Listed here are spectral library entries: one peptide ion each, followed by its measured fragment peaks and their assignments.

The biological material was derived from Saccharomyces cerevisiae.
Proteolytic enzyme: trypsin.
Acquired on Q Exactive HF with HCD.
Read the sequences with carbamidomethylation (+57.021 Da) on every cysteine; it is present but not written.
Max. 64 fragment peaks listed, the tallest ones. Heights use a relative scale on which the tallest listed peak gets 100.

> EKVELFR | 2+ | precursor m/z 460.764
70.066 | 4.44
72.081 | 10.35 immonium V
74.061 | 1.70
84.045 | 6.68 immonium E-H2O
84.076 | 1.60
84.081 | 24.74 immonium K-NH3
86.097 | 9.61 immonium L/I
102.055 | 6.41 a1
112.087 | 1.76 immonium R-NH3
116.071 | 1.62
119.049 | 1.79
120.081 | 15.72 immonium F
129.066 | 5.47
129.102 | 100.00
130.086 | 2.01
136.076 | 1.69
139.087 | 3.23
147.113 | 3.59
158.092 | 4.32 y1-NH3
175.119 | 18.91 y1
183.150 | 2.72
190.098 | 2.01
195.113 | 2.20
201.124 | 2.03 int. VE-CO
212.104 | 1.68
213.091 | 11.87
218.150 | 1.42
220.211 | 3.96
220.237 | 11.90
222.124 | 10.95
223.107 | 1.68
229.118 | 6.63 int. VE
233.165 | 2.41 int. LF-CO
240.095 | 1.63
240.134 | 37.40 b2-H2O
256.165 | 4.36
258.146 | 3.28 b2
261.159 | 1.77 int. LF
272.171 | 2.89
289.187 | 1.67
302.456 | 1.63
305.160 | 8.65 y2-NH3
311.208 | 2.18
321.192 | 6.41
322.187 | 10.46 y2
339.203 | 7.51 b3-H2O
342.203 | 2.27 int. VEL
351.164 | 1.96
357.212 | 4.46 b3
387.727 | 2.46 y6-NH3++
396.242 | 3.54 y6++
404.213 | 2.97
418.243 | 4.09 y3-NH3
435.271 | 18.62 y3
443.247 | 1.39
451.758 | 3.27 p-H2O++
468.245 | 1.64 b4-H2O
546.302 | 5.28 y4-H2O
547.293 | 1.43 y4-NH3
564.314 | 38.65 y4
618.261 | 3.12
663.383 | 48.78 y5
673.362 | 2.24
765.336 | 1.74
Confidence: 99%

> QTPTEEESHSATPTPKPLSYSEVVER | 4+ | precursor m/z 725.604
199.107 | 12.68 int. TP
202.119 | 13.55 y3++
211.144 | 7.29 int. PL
212.103 | 18.43 b2-H2O
213.087 | 9.52 b2-NH3
220.518 | 12.54
226.119 | 5.15
226.155 | 60.84 int. PK
230.113 | 11.41 b2
244.129 | 5.57
294.181 | 5.41
298.175 | 4.72 int. PLS
310.140 | 5.01 b3-NH3
328.151 | 4.56 int. PTE
339.165 | 9.68
353.182 | 3.74
357.176 | 10.25 int. SATP
370.208 | 4.11
403.229 | 5.69 y3
449.184 | 3.67
457.195 | 3.97 int. PTEE
502.298 | 7.17 y4
526.223 | 4.06
535.220 | 4.23
570.303 | 3.99
589.806 | 13.15 y10++
598.316 | 3.53
607.307 | 4.75
631.341 | 6.81 y5
631.762 | 4.32
702.381 | 9.01 y12++
708.372 | 6.76
716.865 | 9.27
718.375 | 18.29 y6
747.381 | 3.83
801.436 | 5.54 y14++
810.332 | 3.91
819.398 | 3.64
828.382 | 5.56
851.953 | 3.87 y15++
852.453 | 5.93 y15++ isotope
881.436 | 16.35 y7
885.419 | 3.77
890.778 | 6.57
897.351 | 4.09
929.430 | 6.52
930.987 | 6.68 y17++
931.489 | 9.56 y17++ isotope
968.469 | 43.65 y8
999.522 | 3.78 y18++
1014.518 | 3.73
1042.516 | 9.16
1043.044 | 3.79 y19++
1051.429 | 9.64
1069.441 | 14.36
1081.552 | 16.13 y9
1157.547 | 18.82
1158.536 | 8.89
1178.605 | 100.00 y10
1249.528 | 6.23
1267.533 | 7.53
1306.692 | 5.23 y11
1403.748 | 11.71 y12
1601.855 | 6.27 y14
Confidence: 99%